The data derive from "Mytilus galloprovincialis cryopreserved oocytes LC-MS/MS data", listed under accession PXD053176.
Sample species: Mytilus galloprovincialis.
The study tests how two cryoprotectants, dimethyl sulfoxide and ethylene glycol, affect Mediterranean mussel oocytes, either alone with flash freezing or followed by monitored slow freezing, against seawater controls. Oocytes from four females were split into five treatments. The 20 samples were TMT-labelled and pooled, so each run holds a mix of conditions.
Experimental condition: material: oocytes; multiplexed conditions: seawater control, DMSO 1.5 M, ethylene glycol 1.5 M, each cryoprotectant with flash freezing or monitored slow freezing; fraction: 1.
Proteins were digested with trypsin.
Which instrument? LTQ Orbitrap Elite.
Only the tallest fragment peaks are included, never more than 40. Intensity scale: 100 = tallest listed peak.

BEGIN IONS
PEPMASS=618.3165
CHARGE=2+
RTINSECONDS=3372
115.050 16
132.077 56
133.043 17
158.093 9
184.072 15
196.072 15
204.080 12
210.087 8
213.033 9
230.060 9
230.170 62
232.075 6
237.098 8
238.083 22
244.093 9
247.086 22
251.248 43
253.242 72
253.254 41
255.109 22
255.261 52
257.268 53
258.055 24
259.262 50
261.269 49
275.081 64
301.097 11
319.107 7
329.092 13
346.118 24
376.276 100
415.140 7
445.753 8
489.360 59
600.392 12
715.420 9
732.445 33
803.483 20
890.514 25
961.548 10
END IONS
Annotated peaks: y1 at 376.276; y2 at 489.360; y4 at 732.445; y5 at 803.483; y6 at 890.514; y7 at 961.548; b2 at 275.081; b3 at 346.118; y3-18 at 600.392; y4-17 at 715.420; b2-17 at 258.055; b3-17 at 329.092; b4-18 at 415.140; a2 at 247.086; C[+57.0215]AS-18 internal at 301.097; C[+57.0215]AS internal at 319.107; imm(C(cam)) at 133.043; intact tag at 230.170
Candidate: NC[+57.0215]ASANEIK[+229.1629] [99%]
Modified residues: carbamidomethylation on C2 and a TMT 6/10/11-plex tag on K9
Molecular formula: C47[13C]4H87N14[15N]O18S
Theoretical neutral mass: 1234.6179 Da
Explained intensity: 47%
Backbone bonds with an ion: 6 of 8
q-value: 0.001
From protein: Prenylcysteine oxidase / farnesylcysteine lyase (MGAL_10B029304, A0A8B6ET55)
Position in protein: 286-294
Residues whose order the peaks leave open: N1-C2, N6-E7